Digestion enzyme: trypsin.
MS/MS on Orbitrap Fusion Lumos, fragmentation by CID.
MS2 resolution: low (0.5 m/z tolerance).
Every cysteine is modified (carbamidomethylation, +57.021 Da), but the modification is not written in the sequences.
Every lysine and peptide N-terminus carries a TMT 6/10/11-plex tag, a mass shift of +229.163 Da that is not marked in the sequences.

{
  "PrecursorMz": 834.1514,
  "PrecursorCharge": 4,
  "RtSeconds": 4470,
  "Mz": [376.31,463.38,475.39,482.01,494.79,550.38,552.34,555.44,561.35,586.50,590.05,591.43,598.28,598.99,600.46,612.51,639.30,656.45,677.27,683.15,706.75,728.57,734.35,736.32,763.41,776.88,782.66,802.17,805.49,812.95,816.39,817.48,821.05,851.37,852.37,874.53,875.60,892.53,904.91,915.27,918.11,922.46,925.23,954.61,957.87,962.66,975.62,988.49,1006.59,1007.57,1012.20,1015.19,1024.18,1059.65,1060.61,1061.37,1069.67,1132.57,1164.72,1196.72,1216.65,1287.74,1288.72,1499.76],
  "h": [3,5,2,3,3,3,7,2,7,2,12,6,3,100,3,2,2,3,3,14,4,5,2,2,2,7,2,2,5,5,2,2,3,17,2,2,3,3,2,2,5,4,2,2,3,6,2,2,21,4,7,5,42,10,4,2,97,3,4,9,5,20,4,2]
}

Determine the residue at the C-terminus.
Lysine, i.e. K.

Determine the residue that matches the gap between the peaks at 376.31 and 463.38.
That is a gap of 87.07, so it matches serine (S) (residue mass 87.03).

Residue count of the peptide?
The peptide is 26 residues long.

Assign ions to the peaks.
y1 376.31; y2 463.38; y6^2 482.01; y7^2 550.38; b3 561.35; y8-H2O^2 590.05; y3 591.43; y8^2 598.99; y9^2 656.45; y16^3 683.15; y4 728.57; b5 805.49; y12^2 821.05; b6-H2O 874.53; y5 875.60; b6 892.53; b15^2 904.91; y14^2 918.11; y6 962.66; b7-H2O 988.49; b7 1006.59; b7 isotope 1007.57; b17^2 1012.20; y16^2 1024.18; y17^2 1059.65; b18^2 1069.67; y19^2 1164.72; y8 1196.72; b9 1216.65; b10 1287.74; b10 isotope 1288.72; b12 1499.76

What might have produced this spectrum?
{"DSEPFSNPLAPDGHDVDDPHSFHQSK": "99%"}

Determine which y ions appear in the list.
y1, y2, y3, y4, y5, y6, y7, y8, y9, y12, y14, y16, y17 and y19.

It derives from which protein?
Protein Red (IK, Q13123), residues 5 to 30.

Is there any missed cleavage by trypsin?
None were missed.